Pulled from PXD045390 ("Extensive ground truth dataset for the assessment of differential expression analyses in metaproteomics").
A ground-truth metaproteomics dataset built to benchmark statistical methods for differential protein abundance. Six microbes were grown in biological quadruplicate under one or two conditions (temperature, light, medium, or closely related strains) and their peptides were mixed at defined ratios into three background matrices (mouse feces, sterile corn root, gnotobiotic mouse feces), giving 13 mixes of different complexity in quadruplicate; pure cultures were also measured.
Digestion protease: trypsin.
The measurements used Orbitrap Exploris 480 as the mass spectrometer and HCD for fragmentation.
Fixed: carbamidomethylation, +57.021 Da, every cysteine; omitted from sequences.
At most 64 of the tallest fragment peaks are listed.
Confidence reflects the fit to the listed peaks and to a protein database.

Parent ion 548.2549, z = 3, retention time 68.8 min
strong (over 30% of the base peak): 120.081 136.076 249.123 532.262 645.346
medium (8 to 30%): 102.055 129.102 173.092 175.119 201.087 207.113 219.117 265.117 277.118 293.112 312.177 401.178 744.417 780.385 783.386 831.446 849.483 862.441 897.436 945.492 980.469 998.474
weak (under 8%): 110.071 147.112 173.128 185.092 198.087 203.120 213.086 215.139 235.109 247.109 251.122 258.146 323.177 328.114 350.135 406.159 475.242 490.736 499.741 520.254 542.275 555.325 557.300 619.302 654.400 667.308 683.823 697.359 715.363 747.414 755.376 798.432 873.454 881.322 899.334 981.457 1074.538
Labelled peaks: 175.119 (y1) | 312.177 (y2) | 475.242 (y3) | 532.262 (y4) | 645.346 (y5) | 323.177 (y5²⁺) | 744.417 (y6) | 831.446 (y7) | 945.492 (y8) | 1074.538 (y9) | 619.302 (y10²⁺) | 683.823 (y11²⁺) | 277.118 (b2) | 406.159 (b3) | 899.334 (b7) | 881.322 (b7-H2O) | 249.123 (a2) | 265.117 (EY-CO internal) | 293.112 (EY internal) | 102.055 (imm E) | 110.071 (imm H) | 120.081 (imm F) | 136.076 (imm Y)
Candidates, best first: {"FEEYENSVLGYHR": "confident"}
Formula: C74H103N19O24; Theoretical neutral mass: 1641.7423 Da; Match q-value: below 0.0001; Observed mass: 1641.743 Da; Stretches of unproven order: F1-E2